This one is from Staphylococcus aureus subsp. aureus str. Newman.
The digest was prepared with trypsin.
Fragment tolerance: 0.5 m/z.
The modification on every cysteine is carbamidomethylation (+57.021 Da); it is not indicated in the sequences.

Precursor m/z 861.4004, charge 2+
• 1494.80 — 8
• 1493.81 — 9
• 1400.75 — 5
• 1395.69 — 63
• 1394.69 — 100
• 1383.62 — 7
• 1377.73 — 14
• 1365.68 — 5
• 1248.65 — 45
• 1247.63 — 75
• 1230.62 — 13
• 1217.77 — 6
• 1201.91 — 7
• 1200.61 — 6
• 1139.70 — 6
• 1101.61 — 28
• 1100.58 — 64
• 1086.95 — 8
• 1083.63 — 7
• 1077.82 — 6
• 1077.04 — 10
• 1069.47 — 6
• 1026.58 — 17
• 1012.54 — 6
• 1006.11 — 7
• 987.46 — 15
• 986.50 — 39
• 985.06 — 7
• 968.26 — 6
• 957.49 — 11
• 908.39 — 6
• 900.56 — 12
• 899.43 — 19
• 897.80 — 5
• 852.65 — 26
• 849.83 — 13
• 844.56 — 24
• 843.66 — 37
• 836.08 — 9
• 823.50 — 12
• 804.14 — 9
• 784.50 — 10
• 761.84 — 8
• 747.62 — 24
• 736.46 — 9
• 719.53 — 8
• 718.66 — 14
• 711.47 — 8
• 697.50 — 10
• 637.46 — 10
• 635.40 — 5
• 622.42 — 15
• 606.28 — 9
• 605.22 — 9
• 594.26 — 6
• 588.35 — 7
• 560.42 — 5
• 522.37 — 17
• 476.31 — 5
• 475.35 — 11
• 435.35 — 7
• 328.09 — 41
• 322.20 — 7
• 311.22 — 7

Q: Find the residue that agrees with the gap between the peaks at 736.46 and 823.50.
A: Observed 87.04, residue mass 87.03, matched to serine (S).

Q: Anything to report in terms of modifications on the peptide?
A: The answer is no.

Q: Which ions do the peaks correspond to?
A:
y2 322.20
y3 435.35
y4 522.37
y5 637.46
y6 784.50
y7 899.43
y8 986.50
y9 1100.58
y10 1247.63
y11 1394.69
y12 1493.81
y12^2+ 747.62
b3 328.09
b4 475.35
b5 622.42
b6 736.46
b7 823.50
b10 1200.61
b12 1400.75
y9-NH3 1083.63
y10-NH3 1230.62
y11-NH3 1377.73
b3-NH3 311.22
b5-NH3 605.22
b12-NH3 1383.62
a5 594.26
prec-H2O^2+ 852.65
y7 isotope 900.56
y8 isotope 987.46
y9 isotope 1101.61
y10 isotope 1248.65
y11 isotope 1395.69
y12 isotope 1494.80

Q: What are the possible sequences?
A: NNVFFNSDFDSIFR
How sure: 0.99

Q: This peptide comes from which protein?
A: ATP-dependent Clp protease ATP-binding subunit ClpL (CNH36_14295, A0AAU8WUR7), residues 2 to 15.